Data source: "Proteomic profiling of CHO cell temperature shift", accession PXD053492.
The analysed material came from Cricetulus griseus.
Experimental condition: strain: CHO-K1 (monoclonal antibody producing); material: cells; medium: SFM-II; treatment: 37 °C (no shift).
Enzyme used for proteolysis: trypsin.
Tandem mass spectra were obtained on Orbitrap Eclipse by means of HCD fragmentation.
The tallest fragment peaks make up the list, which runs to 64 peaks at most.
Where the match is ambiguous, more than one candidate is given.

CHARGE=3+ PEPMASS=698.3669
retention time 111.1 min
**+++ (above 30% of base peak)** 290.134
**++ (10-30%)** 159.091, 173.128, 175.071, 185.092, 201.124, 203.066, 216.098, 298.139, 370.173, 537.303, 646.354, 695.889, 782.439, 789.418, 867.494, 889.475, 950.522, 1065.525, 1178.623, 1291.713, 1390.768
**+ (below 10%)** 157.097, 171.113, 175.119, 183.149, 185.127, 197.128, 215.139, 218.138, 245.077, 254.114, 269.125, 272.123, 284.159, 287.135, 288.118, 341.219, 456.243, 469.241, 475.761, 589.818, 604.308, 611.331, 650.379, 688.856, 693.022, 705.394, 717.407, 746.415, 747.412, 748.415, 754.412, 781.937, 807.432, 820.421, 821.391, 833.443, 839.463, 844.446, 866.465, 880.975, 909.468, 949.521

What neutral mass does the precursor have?
(m/z − 1.00728) × 3 = 2092.079 Da.

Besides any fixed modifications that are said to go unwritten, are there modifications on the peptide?
No, none.

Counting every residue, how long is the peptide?
Residues: 18.

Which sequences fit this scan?
DSITNATVLLDYHLNYLK (prob. 0.99)

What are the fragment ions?
537.303 y(4), 650.379 y(5), 950.522 y(7), 475.761 y(7)++, 1065.525 y(8), 1178.623 y(9), 589.818 y(9)++, 1291.713 y(10), 646.354 y(10)++, 1390.768 y(11), 695.889 y(11)++, 746.415 y(12)++, 781.937 y(13)++, 889.475 y(15)++, 203.066 b(2), 880.975 y(15)-NH3++, 298.139 b(3)-H2O, 175.071 a(2), 269.125 int TNA-H2O, 287.135 int TNA, 782.439 y(13)++ isotope

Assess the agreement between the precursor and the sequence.
Against the calculated m/z of 698.3686, the error is -2.5 ppm.

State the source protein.
Fragile X messenger ribonucleoprotein 1 (Fmr1, A0A8C2M1X4), residues 408 to 425; number of other genes with the same peptide: 1.

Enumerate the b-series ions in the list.
b2.